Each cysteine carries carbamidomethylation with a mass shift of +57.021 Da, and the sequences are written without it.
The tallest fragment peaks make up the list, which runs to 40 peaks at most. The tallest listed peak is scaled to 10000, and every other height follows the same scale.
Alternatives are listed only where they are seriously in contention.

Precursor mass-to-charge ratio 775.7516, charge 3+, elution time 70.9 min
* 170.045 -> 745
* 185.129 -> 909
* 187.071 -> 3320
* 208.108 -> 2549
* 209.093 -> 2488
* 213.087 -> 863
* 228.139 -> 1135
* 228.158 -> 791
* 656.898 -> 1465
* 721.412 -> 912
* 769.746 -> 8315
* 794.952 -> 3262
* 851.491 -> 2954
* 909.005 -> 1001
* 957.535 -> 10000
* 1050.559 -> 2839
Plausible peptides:
* QPGEPDLFEGLARPIFLNVGR | 0.90
Modifications: none
Formula: C106H165N29O30
Theoretical neutral mass: 2324.2277 Da
Bonds covered: 7 of 20
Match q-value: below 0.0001
Precursor neutral mass: 2324.233 Da
Order taken from the database: Q1-P2, G3-E4, G10-R21
Annotated peaks: [(185.129, "int(LA)"), (187.071, "int(GE)"), (208.108, "b2-H2O"), (209.093, "b2-NH3"), (213.087, "int(PD)"), (656.898, "y12++"), (721.412, "y13++"), (769.746, "precursor-H2O+++"), (794.952, "y14++"), (851.491, "y15++"), (909.005, "y16++"), (957.535, "y17++"), (1050.559, "y19++")]

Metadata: Sample from Caulobacter vibrioides. Recorded for this sample: strain: NA1000 derivative; material: cells; extract: anti-FLAG co-immunoprecipitation after formaldehyde crosslinking. enzyme=trypsin. MS instrument: Q Exactive Plus | fragmentation: HCD.